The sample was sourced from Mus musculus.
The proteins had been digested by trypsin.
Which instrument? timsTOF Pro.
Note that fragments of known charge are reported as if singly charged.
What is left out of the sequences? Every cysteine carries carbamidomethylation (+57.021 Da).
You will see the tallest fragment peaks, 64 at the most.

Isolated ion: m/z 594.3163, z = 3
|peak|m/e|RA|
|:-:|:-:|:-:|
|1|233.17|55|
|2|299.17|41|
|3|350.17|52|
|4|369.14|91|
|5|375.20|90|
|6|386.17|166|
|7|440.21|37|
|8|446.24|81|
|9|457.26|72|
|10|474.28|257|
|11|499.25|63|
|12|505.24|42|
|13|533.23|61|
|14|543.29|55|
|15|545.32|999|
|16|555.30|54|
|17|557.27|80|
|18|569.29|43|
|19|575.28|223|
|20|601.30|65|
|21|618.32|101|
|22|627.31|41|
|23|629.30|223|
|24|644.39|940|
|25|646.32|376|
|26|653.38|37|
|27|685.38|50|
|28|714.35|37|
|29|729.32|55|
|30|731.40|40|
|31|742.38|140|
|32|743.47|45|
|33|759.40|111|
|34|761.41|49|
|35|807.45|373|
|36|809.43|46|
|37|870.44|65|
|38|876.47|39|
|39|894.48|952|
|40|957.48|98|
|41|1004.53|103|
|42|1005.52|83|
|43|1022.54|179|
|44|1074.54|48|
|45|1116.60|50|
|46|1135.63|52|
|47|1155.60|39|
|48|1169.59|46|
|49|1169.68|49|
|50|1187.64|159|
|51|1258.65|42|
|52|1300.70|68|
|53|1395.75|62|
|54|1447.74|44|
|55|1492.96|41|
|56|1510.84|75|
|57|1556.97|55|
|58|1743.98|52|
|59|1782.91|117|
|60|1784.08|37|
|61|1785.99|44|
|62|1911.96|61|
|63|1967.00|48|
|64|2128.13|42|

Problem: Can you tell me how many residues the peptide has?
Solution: 15 residues.

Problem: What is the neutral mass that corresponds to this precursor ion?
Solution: 1779.927 Da [(m/z − 1.00728) × 3].

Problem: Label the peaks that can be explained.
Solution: a2 (233.17), internal-SYV (350.17), b3 (375.20), internal-NAEA (386.17), b4 (446.24), y3-17 (457.26), y3 (474.28), y4 (545.32), b5-18 (557.27), b5 (575.28), b6-17 (629.30), y5 (644.39), b6 (646.32), a7 (731.40), b7-17 (742.38), b7 (759.40), y6 (807.45), b8-17 (870.44), y7-18 (876.47), y7 (894.48), y8-18 (1004.53), y8-17 (1005.52), y8 (1022.54), y9 (1135.63)

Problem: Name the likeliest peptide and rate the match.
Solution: FLNAEALQSYVAWLR
Confidence: near certain
Next best: nothing close

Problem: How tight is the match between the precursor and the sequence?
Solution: The error is -2.1 ppm relative to the theoretical m/z of 594.3175.

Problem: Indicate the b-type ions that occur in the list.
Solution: b3, b4, b5, b6 and b7.